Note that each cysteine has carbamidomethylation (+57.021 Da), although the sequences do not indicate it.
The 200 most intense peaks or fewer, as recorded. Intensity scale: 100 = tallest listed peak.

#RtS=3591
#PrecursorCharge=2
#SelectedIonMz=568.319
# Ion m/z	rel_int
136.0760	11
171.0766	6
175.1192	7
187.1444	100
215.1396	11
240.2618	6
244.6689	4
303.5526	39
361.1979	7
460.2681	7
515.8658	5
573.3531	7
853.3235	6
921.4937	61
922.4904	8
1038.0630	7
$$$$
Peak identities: 175.1192 -> y1 +R; 361.1979 -> y2 +W; 460.2681 -> y3 +V; 573.3531 -> y4 +L; 921.4937 -> y7 +ANY; 215.1396 -> b2 +TI; 187.1444 -> a2; 136.0760 -> imm Y; 922.4904 -> y7+i
Interpretation: TIANYLVWR (99%)
Modifications: none
Formula: C54H82N14O13
Theoretical neutral mass: 1134.6186 Da
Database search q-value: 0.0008
Protein: Phosphate regulating endopeptidase X-linked (PHEX, F6ZQA0)
Species: Equus caballus
Order taken from the database: T1-I2, A3-Y5

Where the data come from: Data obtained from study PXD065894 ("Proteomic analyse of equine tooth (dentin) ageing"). organism=Equus caballus. Recorded for this sample: material: dentin. The peptides result from digestion with trypsin. Instrument of acquisition: Q Exactive HF.